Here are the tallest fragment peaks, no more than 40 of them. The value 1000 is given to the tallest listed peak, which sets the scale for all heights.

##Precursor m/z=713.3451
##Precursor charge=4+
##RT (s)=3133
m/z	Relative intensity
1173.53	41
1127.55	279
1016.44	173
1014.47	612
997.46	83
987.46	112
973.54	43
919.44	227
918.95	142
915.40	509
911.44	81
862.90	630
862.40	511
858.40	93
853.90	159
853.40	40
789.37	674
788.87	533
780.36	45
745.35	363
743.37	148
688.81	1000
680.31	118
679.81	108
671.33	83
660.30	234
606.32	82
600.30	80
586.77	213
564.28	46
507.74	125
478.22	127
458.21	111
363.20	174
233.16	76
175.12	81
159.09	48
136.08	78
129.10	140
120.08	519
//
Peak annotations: 175.12 y1 +R | 363.20 y3 +TS | 478.22 y4 +D | 606.32 y5 +K | 743.37 y6 +H | 858.40 y7 +D | 586.77 y10^2 +GQE | 660.30 y11^2 +F | 688.81 y12^2 +G | 745.35 y13^2 +L | 788.87 y14^2 +S | 862.40 y15^2 +F | 918.95 y16^2 +L | 789.37 y21^3 | 600.30 b5 | 671.33 b6 +A | 915.40 b8 +ED | 458.21 b8^2 | 1014.47 b9 +V | 507.74 b9^2 | 1127.55 b10 +L | 564.28 b10^2 | 679.81 y12-H2O^2 | 680.31 y12-NH3^2 | 780.36 y14-NH3^2 | 853.40 y15-H2O^2 | 853.90 y15-NH3^2 | 997.46 b9-NH3 | 120.08 imm(F) | 862.90 y15^2 isotope | 919.44 y16^2 isotope
Leading candidate: KVQEDAEDVLFSLGFGQEDHKDTSR, probability 0.99
PTMs: none | Mass error: +1.6 ppm | Share of listed intensity explained: 91% | Bond coverage: 17 of 24 | Source protein: Protein TESPA1 (TESPA1, A2RU30) | Residues: 156-180 | Precursor neutral mass: 2849.351 Da | Order not shown by the fragments: K1-E4, E7-D8, G16-E18, T23-S24

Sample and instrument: Sample source (organism): Homo sapiens. Fragment ions were generated by HCD.